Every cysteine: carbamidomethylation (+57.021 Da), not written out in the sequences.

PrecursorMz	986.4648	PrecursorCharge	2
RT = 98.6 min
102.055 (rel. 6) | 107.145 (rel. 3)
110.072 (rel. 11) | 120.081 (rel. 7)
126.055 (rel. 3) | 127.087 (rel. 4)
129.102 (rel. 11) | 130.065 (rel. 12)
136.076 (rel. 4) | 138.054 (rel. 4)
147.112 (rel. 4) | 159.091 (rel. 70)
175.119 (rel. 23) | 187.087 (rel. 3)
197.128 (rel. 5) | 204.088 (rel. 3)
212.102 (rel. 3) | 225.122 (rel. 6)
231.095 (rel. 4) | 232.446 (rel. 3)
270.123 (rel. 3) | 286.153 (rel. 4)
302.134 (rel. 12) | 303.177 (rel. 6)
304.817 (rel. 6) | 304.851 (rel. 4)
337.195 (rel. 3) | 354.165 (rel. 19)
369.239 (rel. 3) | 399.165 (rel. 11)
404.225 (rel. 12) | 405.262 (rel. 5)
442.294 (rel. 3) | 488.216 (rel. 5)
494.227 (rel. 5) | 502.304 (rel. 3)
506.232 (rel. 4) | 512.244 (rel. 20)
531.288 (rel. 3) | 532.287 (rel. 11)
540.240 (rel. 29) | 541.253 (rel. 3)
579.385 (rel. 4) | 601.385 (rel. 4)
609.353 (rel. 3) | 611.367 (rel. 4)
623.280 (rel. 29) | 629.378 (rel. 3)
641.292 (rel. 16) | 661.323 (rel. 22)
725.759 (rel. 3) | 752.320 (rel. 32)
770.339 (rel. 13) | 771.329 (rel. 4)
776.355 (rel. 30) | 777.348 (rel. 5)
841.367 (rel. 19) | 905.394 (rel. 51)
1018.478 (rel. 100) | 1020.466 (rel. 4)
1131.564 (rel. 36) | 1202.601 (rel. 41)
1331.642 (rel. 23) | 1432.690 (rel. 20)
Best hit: (pyro)-QLEWTEAILEDEQTQR (high)
Molecular formula: C85H130N22O32
Error: -3.6 ppm
Backbone bonds with an ion: 14 of 15
Peaks accounted for: 102.055: immonium E, 159.091: immonium W, 175.119: y1, 197.128: a2, 225.122: b2, 231.095: int. TE, 286.153: y2-NH3, 302.134: int. TEA, 303.177: y2, 354.165: b3, 404.225: y3, 488.216: int. WTEA, 532.287: y4, 540.240: b4, 623.280: b5-H2O, 641.292: b5, 661.323: y5, 752.320: b6-H2O, 770.339: b6, 776.355: y6, 841.367: b7, 905.394: y7, 1018.478: y8, 1131.564: y9, 1202.601: y10, 1331.642: y11, 1432.690: y12

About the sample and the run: Species of origin: Homo sapiens. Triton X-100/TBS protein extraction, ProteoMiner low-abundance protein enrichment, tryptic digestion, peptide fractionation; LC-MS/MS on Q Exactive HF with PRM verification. Sample conditions: material: liver tissue; method: LC-MS/MS, Q Exactive HF. These are HCD spectra.